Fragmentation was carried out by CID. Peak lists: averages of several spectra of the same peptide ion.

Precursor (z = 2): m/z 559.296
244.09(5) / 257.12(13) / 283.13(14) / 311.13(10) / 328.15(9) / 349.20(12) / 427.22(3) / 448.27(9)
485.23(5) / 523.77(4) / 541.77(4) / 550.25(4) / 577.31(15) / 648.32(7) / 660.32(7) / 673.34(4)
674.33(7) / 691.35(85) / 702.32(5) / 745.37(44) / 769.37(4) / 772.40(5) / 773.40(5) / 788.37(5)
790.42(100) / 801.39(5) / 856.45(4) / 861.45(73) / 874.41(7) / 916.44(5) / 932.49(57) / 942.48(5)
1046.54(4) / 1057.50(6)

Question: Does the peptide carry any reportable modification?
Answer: No, nothing to report.

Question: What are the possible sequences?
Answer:
  ANAAVNEVTTK (confidence 99%)

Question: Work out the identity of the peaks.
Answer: NE internal at 244.09, b(3) at 257.12, b(4)-NH3 at 311.13, b(4) at 328.15, y(3) at 349.20, b(5) at 427.22, y(4) at 448.27, y(10) 2+ at 523.77, y(5) at 577.31, y(6)-H2O at 673.34, y(6)-NH3 at 674.33, y(6) at 691.35, b(8) at 769.37, y(7)-H2O at 772.40, y(7)-NH3 at 773.40, y(7) at 790.42, y(8) at 861.45, y(9) at 932.49, y(10) at 1046.54

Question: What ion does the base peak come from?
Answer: That peak, m/z 790.42, is y(7): the last 7 residues (VNEVTTK), charge 1+.

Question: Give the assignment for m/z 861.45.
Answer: It is y(8) at m/z 861.45: the last 8 residues (AVNEVTTK), charge 1+.